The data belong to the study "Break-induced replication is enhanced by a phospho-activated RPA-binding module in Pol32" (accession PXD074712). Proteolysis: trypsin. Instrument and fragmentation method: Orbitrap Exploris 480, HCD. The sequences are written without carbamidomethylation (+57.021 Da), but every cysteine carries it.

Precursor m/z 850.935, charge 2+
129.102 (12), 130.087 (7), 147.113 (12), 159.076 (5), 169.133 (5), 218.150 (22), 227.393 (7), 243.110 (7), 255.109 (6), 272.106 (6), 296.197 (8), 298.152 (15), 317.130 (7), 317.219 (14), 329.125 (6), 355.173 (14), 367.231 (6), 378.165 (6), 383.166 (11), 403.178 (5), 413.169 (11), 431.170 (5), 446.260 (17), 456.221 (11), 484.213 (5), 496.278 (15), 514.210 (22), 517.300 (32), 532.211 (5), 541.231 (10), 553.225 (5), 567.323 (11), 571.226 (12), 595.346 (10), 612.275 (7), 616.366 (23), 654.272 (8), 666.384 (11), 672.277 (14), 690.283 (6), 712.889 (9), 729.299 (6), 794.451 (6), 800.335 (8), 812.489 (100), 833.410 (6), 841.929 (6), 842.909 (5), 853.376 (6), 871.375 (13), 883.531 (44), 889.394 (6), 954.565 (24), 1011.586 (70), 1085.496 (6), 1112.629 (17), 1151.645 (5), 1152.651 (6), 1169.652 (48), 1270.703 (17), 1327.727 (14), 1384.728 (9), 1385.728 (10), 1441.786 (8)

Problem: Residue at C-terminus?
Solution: K = lysine.

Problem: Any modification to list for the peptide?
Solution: No, none.

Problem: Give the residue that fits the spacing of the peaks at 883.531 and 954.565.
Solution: For a gap of 71.034, the match is alanine (A), with residue mass 71.037.

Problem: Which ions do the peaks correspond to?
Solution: 812.489 -> y8; 1011.586 -> y11; 1169.652 -> y13; 883.531 -> y9; 517.300 -> y5; 954.565 -> y10; 616.366 -> y6; 218.150 -> y2; 514.210 -> b7-H2O; 1112.629 -> y12; 446.260 -> y4; 1270.703 -> y14; 496.278 -> internal PVVAE; 672.277 -> b9-H2O; 317.219 -> y3; 1327.727 -> y15; 871.375 -> b12-H2O; 571.226 -> b8-H2O; 147.113 -> y1; 129.102 -> y1-H2O; 595.346 -> internal PVVAEV; 1385.728 -> y16 iso1; 1384.728 -> y16; 800.335 -> b11-H2O; 1441.786 -> y17; 296.197 -> internal PVV; 317.130 -> b4; 130.087 -> y1-NH3; 841.929 -> parent-H2O++; 729.299 -> b10-H2O; 1085.496 -> b14; 690.283 -> b9; 889.394 -> b12; 1152.651 -> y13-H2O iso1; 1151.645 -> y13-H2O; 431.170 -> b6; 532.211 -> b7; 159.076 -> internal GT; 403.178 -> a6

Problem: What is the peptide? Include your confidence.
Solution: AGMGGGTGTGAAPVVAEVAK
Confidence: very high, 99%

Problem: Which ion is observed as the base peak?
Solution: m/z 812.489, ion y8, the last 8 residues (PVVAEVAK), charge 1+.

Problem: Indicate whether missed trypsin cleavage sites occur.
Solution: The peptide contains none.

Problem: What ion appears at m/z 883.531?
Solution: m/z: 883.531 | Ion: y9 | Description: the last 9 residues (APVVAEVAK), charge 1+